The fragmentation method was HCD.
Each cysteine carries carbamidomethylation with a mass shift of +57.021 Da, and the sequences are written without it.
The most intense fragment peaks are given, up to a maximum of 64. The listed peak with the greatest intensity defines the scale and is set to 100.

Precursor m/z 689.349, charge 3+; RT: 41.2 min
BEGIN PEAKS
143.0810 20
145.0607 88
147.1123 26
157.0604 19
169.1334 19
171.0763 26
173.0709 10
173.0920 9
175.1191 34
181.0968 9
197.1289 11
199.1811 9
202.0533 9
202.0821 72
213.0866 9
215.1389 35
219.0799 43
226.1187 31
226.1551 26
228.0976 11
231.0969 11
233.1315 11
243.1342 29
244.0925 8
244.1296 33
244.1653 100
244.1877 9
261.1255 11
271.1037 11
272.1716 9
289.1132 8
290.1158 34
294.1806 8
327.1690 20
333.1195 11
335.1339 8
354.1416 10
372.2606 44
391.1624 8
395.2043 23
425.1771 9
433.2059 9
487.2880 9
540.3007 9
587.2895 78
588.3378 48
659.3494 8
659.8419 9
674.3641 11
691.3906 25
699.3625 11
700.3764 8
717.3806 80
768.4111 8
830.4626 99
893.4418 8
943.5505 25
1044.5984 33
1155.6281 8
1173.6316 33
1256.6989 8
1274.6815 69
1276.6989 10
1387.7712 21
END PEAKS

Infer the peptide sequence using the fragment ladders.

For the precursor at m/z 689.349 in charge state 3+, the neutral mass is 2065.025 Da.

y ladder, starting at 19.018 for water plus a proton, read from the C-terminus:
y1 147.1123: +128.0945 = K
y2 244.1653: +97.0530 = P
y3 372.2606: +128.0953 = K
y4 487.2880: +115.0274 = D
y5 588.3378: +101.0498 = T
y6 717.3806: +129.0428 = E
y7 830.4626: +113.0820 = L/I
y8 943.5505: +113.0879 = L/I
y9 1044.5984: +101.0479 = T
y10 1173.6316: +129.0332 = E
y11 1274.6815: +101.0499 = T
y12 1387.7712: +113.0897 = L/I
Gap between the last y ion and the whole peptide (MH+): 678.26 = an unread stretch

Beginning at a proton (1.007), read the b ions from the N-terminus:
b2 145.0607: +144.0534 = perhaps G + S (order unknown)
b3 202.0821: +57.0214 = G
b4 289.1132: +87.0311 = S

Between the cleavages of b 289.1132 and y 1387.7712, by the precursor mass: 390.16 = an unread stretch

Reading, N- to C-terminus: (144.0534 Da)GS(390.16 Da)LTETLLETDKPK (unresolved stretches are given as masses). Leu and Ile weigh the same, so both are written L.

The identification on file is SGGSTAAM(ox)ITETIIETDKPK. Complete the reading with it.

144.0534 = SG (calculated 144.053)
390.16 = TAAM(ox) (calculated 390.157)
Its calculated mass is 2065.025 Da, and the precursor gives 2065.025.

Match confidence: 0.99
Annotated peaks: 143.0810 int AA | 145.0607 b2 | 147.1123 y1 | 173.0920 int TA | 197.1289 int IT-H2O | 202.0821 b3 | 213.0866 int TE-H2O | 215.1389 int IT | 219.0799 int AM(ox) | 226.1551 y2-H2O | 231.0969 int TE | 233.1315 int M(ox)I-CO | 243.1342 int IE | 244.1296 int DK | 244.1653 y2 | 261.1255 int M(ox)I | 271.1037 b4-H2O | 289.1132 b4 | 290.1158 int AAM(ox) | 372.2606 y3 | 391.1624 int TAAM(ox) | 487.2880 y4 | 588.3378 y5 | 699.3625 y6-H2O | 717.3806 y6 | 830.4626 y7 | 943.5505 y8 | 1044.5984 y9 | 1155.6281 y10-H2O | 1173.6316 y10 | 1274.6815 y11 | 1387.7712 y12